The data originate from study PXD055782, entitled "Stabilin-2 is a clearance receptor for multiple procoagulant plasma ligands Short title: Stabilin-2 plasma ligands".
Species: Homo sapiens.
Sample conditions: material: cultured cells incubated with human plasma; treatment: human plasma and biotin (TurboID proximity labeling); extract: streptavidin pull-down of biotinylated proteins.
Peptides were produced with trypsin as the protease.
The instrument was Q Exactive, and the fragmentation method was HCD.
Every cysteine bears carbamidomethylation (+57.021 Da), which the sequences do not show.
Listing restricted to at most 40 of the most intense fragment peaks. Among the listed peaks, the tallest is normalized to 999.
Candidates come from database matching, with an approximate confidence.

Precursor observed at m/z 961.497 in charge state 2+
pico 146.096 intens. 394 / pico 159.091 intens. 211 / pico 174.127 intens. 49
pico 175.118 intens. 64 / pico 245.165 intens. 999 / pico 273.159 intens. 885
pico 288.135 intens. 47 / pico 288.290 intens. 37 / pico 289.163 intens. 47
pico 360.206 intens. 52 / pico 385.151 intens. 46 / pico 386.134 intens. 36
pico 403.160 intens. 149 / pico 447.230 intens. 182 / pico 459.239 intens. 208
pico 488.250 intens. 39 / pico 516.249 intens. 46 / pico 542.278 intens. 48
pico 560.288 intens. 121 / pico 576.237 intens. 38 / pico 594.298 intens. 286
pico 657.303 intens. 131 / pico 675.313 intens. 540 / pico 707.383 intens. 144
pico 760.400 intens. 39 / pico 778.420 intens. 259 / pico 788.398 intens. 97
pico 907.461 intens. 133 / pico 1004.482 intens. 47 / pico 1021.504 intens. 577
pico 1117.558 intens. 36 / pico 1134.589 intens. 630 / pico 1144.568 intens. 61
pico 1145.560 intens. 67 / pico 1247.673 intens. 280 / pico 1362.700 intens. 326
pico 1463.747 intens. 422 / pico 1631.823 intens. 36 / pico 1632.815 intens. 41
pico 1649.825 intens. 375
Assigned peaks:
175.118 y1
289.163 y2
447.230 y4
594.298 y5
707.383 y6
778.420 y7
907.461 y8
1021.504 y9
1134.589 y10
1247.673 y11
1362.700 y12
1463.747 y13
1649.825 y14
273.159 b2
459.239 b3
560.288 b4
675.313 b5
788.398 b6
1144.568 b9
1004.482 y9-17
1117.558 y10-17
1631.823 y14-18
1632.815 y14-17
542.278 b4-18
657.303 b5-18
245.165 a2
760.400 a6
288.135 internal WT
385.151 internal WTD-18
403.160 internal WTD
159.091 imm W
Proposed peptides: {"[+26.0157]-VFWTDIINEAIFSANR": 0.85}
Modifications: an acetaldehyde adduct on the N-terminus; Explained intensity: 91%; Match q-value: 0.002; Species: Homo sapiens; Order not shown by the fragments: V1-F2, S13-A14